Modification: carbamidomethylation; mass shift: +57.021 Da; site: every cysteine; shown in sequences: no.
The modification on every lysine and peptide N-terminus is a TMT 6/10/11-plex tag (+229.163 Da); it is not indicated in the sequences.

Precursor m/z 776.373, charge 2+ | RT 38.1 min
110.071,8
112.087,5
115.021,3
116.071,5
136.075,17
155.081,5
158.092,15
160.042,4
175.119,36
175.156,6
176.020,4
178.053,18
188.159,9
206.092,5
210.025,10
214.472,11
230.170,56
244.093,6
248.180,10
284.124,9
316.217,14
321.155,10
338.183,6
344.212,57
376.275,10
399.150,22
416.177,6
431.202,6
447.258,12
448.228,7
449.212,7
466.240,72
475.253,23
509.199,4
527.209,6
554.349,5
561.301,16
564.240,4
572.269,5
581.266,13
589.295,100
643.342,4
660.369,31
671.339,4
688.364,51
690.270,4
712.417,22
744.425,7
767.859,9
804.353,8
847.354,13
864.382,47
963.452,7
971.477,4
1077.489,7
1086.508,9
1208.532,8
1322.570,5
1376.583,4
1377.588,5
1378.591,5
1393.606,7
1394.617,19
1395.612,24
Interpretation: NMNVPGEDQYR (confidence 0.99)
PTMs: only the fixed ones
Elemental formula: C62[13C]4H103N18[15N]O22S
Calculated monoisotopic mass: 1550.7350 Da
Intensity explained: 76%
Bonds covered: 8 of 10
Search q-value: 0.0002
Observed mass: 1550.731 Da
Identified fragments:
175.119: y1
338.183: y2
466.240: y3
581.266: y4
864.382: y7
963.452: y8
1077.489: y9
1208.532: y10
344.212: b1
475.253: b2
589.295: b3
688.364: b4
971.477: b7
1086.508: b8
158.092: y1-NH3
321.155: y2-NH3
448.228: y3-H2O
449.212: y3-NH3
564.240: y4-NH3
847.354: y7-NH3
572.269: b3-NH3
671.339: b4-NH3
316.217: a1
447.258: a2
561.301: a3
660.369: a4
767.859: precursor-NH3++
155.081: int. PG
244.093: int. DQ
284.124: int. PGE
399.150: int. PGED
527.209: int. PGEDQ
690.270: int. PGEDQY
112.087: immonium R-NH3
136.075: immonium Y
230.170: whole tag

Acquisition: The peptides result from digestion with trypsin.